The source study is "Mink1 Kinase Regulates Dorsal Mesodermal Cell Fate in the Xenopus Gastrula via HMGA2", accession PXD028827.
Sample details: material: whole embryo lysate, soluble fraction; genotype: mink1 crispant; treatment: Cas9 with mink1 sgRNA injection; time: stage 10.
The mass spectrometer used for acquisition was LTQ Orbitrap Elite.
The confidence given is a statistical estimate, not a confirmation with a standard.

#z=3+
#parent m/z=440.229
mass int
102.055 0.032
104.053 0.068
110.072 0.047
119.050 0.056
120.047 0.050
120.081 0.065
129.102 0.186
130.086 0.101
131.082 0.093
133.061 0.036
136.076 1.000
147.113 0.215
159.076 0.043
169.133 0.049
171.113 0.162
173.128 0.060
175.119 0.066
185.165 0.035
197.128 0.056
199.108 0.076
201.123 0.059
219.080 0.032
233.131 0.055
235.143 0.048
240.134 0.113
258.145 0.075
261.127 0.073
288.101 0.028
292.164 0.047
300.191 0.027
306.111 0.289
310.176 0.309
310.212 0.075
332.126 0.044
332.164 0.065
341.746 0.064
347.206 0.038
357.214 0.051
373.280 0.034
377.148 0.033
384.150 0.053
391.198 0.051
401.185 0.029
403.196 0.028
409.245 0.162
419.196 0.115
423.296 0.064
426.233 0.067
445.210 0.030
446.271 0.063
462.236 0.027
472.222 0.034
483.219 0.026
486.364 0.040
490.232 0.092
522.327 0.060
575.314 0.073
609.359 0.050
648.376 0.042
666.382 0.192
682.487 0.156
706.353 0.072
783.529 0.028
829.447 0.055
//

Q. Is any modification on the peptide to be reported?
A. Reportable modification: yes; oxidation on M3.

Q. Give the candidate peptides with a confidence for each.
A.
1) SAM(+15.99)LAYGSLVYK	0.99

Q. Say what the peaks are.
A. Imm-M = 104.053 | y1-H2O+ = 129.102 | y1-NH3+ = 130.086 | a2+ = 131.082 | Imm-Y = 136.076 | y1+ = 147.113 | b2+ = 159.076 | internal SL-CO = 173.128 | internal SL = 201.123 | internal AM(+15.99) = 219.080 | internal M(+15.99)L-CO = 233.131 | internal GSL-H2O = 240.134 | internal GSL = 258.145 | internal M(+15.99)L = 261.127 | b3-H2O+ = 288.101 | y2-H2O+ = 292.164 | internal SLV = 300.191 | b3+ = 306.111 | y2+ = 310.176 | internal AM(+15.99)L = 332.164 | internal GSLV = 357.214 | a4+ = 391.198 | b4-H2O+ = 401.185 | internal AM(+15.99)LA = 403.196 | y3+ = 409.245 | b4+ = 419.196 | b5-CH4SO+ = 426.233 | a5+ = 462.236 | b5-H2O+ = 472.222 | b5+ = 490.232 | y4+ = 522.327 | y5+ = 609.359 | y6-H2O+ = 648.376 | y6+ = 666.382 | y7+ = 829.447

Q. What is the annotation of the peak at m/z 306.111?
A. The ion b3+ accounts for m/z 306.111: the first 3 residues (SAM), charge 1+.

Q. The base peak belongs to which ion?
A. Ion Imm-Y is the peak at m/z 136.076: the immonium ion of tyrosine.

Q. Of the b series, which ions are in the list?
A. b2, b3, b4 and b5.

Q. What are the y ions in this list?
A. y1, y2, y3, y4, y5, y6 and y7.